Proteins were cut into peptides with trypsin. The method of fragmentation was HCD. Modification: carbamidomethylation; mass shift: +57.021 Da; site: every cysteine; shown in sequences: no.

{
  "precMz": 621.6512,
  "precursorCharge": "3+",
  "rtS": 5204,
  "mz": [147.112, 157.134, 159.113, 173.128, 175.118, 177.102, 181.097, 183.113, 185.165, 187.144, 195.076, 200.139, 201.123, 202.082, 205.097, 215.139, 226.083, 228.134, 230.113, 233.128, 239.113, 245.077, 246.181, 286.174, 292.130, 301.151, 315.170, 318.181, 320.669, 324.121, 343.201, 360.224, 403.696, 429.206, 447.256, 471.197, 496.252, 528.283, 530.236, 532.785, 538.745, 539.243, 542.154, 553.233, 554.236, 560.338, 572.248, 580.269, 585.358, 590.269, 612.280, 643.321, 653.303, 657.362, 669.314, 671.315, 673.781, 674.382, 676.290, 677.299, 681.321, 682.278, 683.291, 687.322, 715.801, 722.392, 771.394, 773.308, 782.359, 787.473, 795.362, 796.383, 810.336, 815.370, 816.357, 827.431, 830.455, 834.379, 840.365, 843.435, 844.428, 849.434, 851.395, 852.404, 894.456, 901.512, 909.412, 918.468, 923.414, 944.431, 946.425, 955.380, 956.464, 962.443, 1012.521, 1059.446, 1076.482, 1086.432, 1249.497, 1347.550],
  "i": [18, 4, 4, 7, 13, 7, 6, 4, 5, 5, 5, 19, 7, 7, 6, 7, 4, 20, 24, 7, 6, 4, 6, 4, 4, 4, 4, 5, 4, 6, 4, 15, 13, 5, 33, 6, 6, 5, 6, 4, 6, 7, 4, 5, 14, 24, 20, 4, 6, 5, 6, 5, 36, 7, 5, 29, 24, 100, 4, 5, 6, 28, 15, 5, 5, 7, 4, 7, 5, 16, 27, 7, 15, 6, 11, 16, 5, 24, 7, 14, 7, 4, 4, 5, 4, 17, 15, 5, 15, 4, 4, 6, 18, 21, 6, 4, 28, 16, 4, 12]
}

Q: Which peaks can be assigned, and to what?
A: 147.112 y1, 246.181 y2, 360.224 y3, 447.256 y4, 560.338 y5, 674.382 y6, 787.473 y7, 901.512 y8, 205.097 b2, 471.197 b4, 572.248 b5, 671.315 b6, 834.379 b7, 962.443 b8, 1076.482 b9, 538.745 b9++, 343.201 y3-NH3, 657.362 y6-NH3, 849.434 y15-H2O++, 554.236 b5-H2O, 653.303 b6-H2O, 816.357 b7-H2O, 944.431 b8-H2O, 1059.446 b9-NH3, 530.236 b9-NH3++, 177.102 a2, 643.321 a6, 173.128 internal TV-CO, 183.113 internal TV-H2O, 200.139 internal NI-CO, 201.123 internal TV, 202.082 internal SN, 228.134 internal NI, 292.130 internal YQ, 301.151 internal SNV, 429.206 internal NLSN, 539.243 b9++ iso1

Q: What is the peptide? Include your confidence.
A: {"FGEHTVYQNINLSNVK": "secure"}
Probable second peptide in the scan: THDQAELIEEATHLEK (3+), giving 239.113 b2, 553.233 b5, 682.278 b6, 795.362 b7, 827.431 y7, 956.464 y8